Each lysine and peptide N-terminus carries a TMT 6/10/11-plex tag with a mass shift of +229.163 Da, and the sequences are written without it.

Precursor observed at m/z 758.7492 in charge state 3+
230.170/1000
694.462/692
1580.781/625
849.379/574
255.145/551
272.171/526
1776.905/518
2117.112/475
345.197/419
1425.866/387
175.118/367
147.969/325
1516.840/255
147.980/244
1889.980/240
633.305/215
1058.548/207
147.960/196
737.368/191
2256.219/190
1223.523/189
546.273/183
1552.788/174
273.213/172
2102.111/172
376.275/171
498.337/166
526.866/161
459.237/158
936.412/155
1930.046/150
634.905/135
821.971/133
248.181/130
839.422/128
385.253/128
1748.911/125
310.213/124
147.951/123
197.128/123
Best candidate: DNSSTDSASEKPVLIPR
Assignment confidence: confident, 99%
PTMs: only the fixed ones
Calculated monoisotopic mass: 2273.2269 Da
Mass error: -0.5 ppm
Explained intensity: 71%
Bond coverage: 13 of 16
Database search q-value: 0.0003
Protein match: Spermatosis associated serine rich 2 like (SPATS2L, A0A8P0T9L5)
Protein positions: 274-290
Matched peaks: 230.170 whole tag, 694.462 y6, 1580.781 b11, 849.379 b6, 255.145 y2-NH3, 272.171 y2, 1776.905 b13, 345.197 b1, 1425.866 y11, 175.118 y1, 1889.980 b14, 633.305 b4, 1223.523 b10, 546.273 b3, 1552.788 a11, 498.337 y4, 459.237 b2, 936.412 b7, 1930.046 y16, 839.422 b12++, 385.253 y3, 1748.911 a13, 310.213 int. PVL, 197.128 int. PV

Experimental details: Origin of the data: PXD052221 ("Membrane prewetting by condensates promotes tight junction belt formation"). Origin (species): Canis lupus familiaris. Sample conditions: strain: MDCK-II. The protease used was trypsin. Acquisition instrument: Orbitrap Fusion Lumos.